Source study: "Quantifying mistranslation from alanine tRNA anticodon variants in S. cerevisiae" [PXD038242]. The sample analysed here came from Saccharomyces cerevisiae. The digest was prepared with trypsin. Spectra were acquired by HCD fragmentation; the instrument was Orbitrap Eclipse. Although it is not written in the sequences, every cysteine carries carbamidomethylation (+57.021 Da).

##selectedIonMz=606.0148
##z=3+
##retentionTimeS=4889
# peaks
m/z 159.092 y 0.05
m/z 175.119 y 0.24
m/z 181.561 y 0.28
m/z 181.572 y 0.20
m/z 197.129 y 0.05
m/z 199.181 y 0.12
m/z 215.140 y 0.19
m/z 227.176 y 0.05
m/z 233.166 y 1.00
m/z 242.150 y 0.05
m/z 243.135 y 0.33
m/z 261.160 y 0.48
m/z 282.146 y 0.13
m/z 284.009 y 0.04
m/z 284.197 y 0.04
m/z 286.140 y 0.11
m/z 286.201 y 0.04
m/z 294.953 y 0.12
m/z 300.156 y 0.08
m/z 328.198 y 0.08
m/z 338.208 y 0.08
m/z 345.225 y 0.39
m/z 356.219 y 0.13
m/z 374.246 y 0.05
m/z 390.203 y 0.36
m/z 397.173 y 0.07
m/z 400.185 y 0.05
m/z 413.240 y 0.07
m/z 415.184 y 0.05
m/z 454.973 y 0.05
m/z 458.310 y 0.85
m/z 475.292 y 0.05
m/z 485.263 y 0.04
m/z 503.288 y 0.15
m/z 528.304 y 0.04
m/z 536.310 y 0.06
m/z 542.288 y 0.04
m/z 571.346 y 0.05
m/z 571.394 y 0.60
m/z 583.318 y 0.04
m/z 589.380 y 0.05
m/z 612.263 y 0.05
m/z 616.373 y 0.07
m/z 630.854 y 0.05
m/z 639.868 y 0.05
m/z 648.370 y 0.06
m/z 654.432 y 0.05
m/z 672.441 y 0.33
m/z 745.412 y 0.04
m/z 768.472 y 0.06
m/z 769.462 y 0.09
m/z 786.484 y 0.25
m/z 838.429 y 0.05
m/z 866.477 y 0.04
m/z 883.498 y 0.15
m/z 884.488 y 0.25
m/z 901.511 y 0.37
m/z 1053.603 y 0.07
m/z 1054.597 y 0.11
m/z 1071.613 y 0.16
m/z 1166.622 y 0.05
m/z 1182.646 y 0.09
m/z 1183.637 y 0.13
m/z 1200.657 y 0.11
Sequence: FLELLEK[Acetyl]DNTLIK[Acetyl]R 0.90
Mods: acetylation on K7 and acetylation on K13; Elemental formula: C83H138N20O25; Mass error: +4.6 ppm; Protein's organism: Saccharomyces cerevisiae; Precursor neutral mass: 1815.023 Da; Order taken from the database: F1-L2
Fragment ions:
175.119 y1
197.129 int TL-H2O
199.181 int LL-CO
215.140 int TL
227.176 int LL
233.166 a2
243.135 int LE
261.160 b2
282.146 int EK[Acetyl]-H2O
284.197 int IK[Acetyl]
286.140 int K[Acetyl]D
286.201 y4²⁺
300.156 int EK[Acetyl]
328.198 y2-NH3
338.208 int LEL-H2O
345.225 y2
356.219 int LEL
390.203 b3
397.173 int EK[Acetyl]D-H2O
400.185 int K[Acetyl]DN
413.240 int LEK[Acetyl]
415.184 int EK[Acetyl]D
458.310 y3
475.292 a4
485.263 int ELLE
503.288 b4
536.310 y8²⁺
571.394 y4
616.373 b5
648.370 y10-H2O²⁺
654.432 y5-H2O
672.441 y5
745.412 b6
768.472 y6-H2O
769.462 y6-NH3
786.484 y6
883.498 y7-H2O
884.488 y7-NH3
901.511 y7
1053.603 y8-H2O
1054.597 y8-NH3
1071.613 y8
1182.646 y9-H2O
1183.637 y9-NH3
1200.657 y9